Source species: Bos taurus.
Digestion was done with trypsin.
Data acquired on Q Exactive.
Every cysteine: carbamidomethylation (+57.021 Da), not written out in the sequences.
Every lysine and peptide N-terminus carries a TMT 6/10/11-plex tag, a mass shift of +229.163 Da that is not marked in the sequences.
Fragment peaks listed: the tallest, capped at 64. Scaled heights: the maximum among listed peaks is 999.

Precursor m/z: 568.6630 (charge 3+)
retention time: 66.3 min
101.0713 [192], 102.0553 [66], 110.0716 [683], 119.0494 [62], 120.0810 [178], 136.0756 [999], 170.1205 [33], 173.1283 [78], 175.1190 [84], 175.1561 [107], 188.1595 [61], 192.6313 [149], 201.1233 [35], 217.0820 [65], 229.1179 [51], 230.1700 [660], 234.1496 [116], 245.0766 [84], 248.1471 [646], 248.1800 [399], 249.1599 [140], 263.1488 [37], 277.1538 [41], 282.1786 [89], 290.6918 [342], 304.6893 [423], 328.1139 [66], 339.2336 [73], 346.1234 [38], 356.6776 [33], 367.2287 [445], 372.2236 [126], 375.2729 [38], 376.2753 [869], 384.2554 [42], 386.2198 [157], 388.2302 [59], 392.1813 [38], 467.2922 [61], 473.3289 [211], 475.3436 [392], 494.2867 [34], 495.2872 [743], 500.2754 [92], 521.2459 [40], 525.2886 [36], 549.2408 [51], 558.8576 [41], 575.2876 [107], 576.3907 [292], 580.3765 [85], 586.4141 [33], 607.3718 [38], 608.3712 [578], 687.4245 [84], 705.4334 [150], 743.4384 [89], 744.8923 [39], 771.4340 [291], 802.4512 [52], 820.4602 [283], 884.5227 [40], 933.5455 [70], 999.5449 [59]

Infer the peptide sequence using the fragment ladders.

Precursor neutral mass is 1702.967 Da (m/z 568.6630, charge state 3+).

Start at 19.018 (water plus a proton) and follow the y series from the C-terminus:
y1 376.2753: +357.2575 = K(+229.16)
y2 475.3436: +99.0683 = V
y3 576.3907: +101.0471 = T
y4 705.4334: +129.0427 = E
y5 820.4602: +115.0268 = D
y6 933.5455: +113.0853 = L/I
End of the y ladder to MH+: 770.43 = residues left unassigned

From a start of one proton (1.007), the b ions read from the N-terminal end:
b1 367.2287: +366.2214 = H with the terminal +229.16
b2 495.2872: +128.0585 = Q
b3 608.3712: +113.0840 = L/I
b4 771.4340: +163.0628 = Y
b5 884.5227: +113.0887 = L/I
b6 999.5449: +115.0222 = D

For the matched peptide, HQLYIDETVK, the calculated mass is 1702.966 Da. Caveat: nothing in these steps tells L from I.

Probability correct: 99%
Peaks accounted for:
- 101.07: immonium Q
- 102.06: immonium E
- 110.07: immonium H
- 136.08: immonium Y
- 173.13: TV-CO internal
- 201.12: TV internal
- 217.08: DE-CO internal
- 229.12: ID internal
- 230.17: whole tag
- 245.08: DE internal
- 248.15: b2²⁺
- 249.16: LY-CO internal
- 277.15: LY internal
- 304.69: b3²⁺
- 328.11: DET-H2O internal
- 339.23: a1
- 346.12: DET internal
- 367.23: b1
- 376.28: y1
- 386.22: b4²⁺
- 392.18: YID internal
- 467.29: a2
- 475.34: y2
- 495.29: b2
- 500.28: b6²⁺
- 576.39: y3
- 580.38: a3
- 608.37: b3
- 687.42: y4-H2O
- 705.43: y4
- 743.44: a4
- 771.43: b4
- 802.45: y5-H2O
- 820.46: y5
- 884.52: b5
- 933.55: y6
- 999.54: b6